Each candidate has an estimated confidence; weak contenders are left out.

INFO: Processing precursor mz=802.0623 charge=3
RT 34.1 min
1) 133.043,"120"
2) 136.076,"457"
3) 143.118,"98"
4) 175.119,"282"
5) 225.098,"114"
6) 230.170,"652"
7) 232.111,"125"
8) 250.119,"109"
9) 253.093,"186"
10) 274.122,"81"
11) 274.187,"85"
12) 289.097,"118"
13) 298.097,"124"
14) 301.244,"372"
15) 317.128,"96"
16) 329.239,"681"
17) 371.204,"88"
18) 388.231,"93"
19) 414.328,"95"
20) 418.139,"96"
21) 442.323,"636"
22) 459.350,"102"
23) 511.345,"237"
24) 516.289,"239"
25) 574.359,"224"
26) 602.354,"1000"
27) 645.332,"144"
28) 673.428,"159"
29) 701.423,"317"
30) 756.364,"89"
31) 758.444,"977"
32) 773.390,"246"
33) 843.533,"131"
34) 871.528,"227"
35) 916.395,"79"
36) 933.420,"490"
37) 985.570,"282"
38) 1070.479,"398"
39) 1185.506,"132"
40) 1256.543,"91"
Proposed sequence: [TMT6plex]-VIC[Carbamidomethyl]VGLNYADHC[Carbamidomethyl]QEQNVR
Confidence: 0.99
Modifications: a TMT 6/10/11-plex tag on the N-terminus, carbamidomethylation on C3 and carbamidomethylation on C12
Explained intensity: 93%
Cleavages seen: 17 of 17
Organism: Rattus norvegicus
Neutral mass: 2403.165 Da
Stretches of unproven order: none
What each peak is: 133.043 (imm(C(cam))); 136.076 (imm(Y)); 175.119 (y1); 225.098 (internal-DH-CO); 230.170 (whole tag); 253.093 (internal-DH); 274.122 (internal-IC[Carbamidomethyl]); 274.187 (y2); 289.097 (internal-C[Carbamidomethyl]Q); 298.097 (internal-HC[Carbamidomethyl]); 301.244 (a1); 317.128 (internal-C[Carbamidomethyl]VG); 329.239 (b1); 371.204 (y3-NH3); 388.231 (y3); 414.328 (a2); 418.139 (internal-C[Carbamidomethyl]QE); 442.323 (b2); 516.289 (y4); 574.359 (a3); 602.354 (b3); 645.332 (y5); 673.428 (a4); 701.423 (b4); 756.364 (y6-NH3); 758.444 (b5); 773.390 (y6); 843.533 (a6); 871.528 (b6); 916.395 (y7-NH3); 933.420 (y7); 985.570 (b7); 1070.479 (y8); 1185.506 (y9); 1256.543 (y10)

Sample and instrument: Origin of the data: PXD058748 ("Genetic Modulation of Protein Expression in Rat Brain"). The sample is from Rattus norvegicus. Sample details: material: whole brain. Digestion enzyme: trypsin. Instrument: Orbitrap Fusion, HCD.